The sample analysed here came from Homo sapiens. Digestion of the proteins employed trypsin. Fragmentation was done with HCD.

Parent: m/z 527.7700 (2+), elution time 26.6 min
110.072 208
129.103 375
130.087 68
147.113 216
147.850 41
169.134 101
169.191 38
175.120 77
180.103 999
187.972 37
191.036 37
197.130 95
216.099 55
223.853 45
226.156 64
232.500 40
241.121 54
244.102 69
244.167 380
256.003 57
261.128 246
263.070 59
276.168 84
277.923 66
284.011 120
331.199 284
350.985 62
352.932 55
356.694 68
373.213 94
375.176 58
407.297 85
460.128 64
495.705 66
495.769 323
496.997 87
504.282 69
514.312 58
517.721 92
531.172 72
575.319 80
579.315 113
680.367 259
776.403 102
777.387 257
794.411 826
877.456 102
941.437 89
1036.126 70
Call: LM[+15.9949]NTTFSPK 99%
Mods: oxidation on M2
Elemental formula: C46H75N11O15S
Calculated monoisotopic mass: 1053.5165 Da
Mass error: +8.5 ppm
Share of listed intensity explained: 54%
Protein: Rho GTPase-activating protein 42 (ARHGAP42, A6NI28)
Observed mass: 1053.525 Da
Stretches of unproven order: T5-F6
Fragment ions:
* 129.103 = y1-H2O
* 130.087 = y1-NH3
* 147.113 = y1
* 197.130 = b2-CH4SO
* 216.099 = int NT
* 226.156 = y2-H2O
* 244.167 = y2
* 261.128 = b2
* 331.199 = y3
* 375.176 = b3
* 495.769 = parent-CH4SO^2+
* 579.315 = y5
* 680.367 = y6
* 776.403 = y7-H2O
* 777.387 = y7-NH3
* 794.411 = y7
* 941.437 = y8